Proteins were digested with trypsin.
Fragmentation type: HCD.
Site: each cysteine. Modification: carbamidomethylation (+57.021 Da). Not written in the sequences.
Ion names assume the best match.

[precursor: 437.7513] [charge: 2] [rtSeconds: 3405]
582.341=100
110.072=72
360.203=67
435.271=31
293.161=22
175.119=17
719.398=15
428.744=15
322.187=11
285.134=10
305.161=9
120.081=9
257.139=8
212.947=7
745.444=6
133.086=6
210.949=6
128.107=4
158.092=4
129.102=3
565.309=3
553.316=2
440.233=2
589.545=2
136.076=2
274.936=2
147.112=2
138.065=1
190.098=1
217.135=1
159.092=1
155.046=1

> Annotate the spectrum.
y4 582.341
Imm-H 110.072
y5²⁺ 360.203
y3 435.271
b2 293.161
y1 175.119
y5 719.398
precursor-H2O²⁺ 428.744
y2 322.187
HF internal 285.134
y2-NH3 305.161
Imm-F 120.081
HF-CO internal 257.139
a1 128.107
y1-NH3 158.092
y4-NH3 565.309
b4 553.316
b3 440.233

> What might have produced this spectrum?
[+42.0106]-LHFIFR
Match confidence: 0.99

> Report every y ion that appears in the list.
y1, y2, y3, y4 and y5.

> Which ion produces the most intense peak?
You are looking at y4 at m/z 582.341, which corresponds to the last 4 residues (FIFR), charge 1+.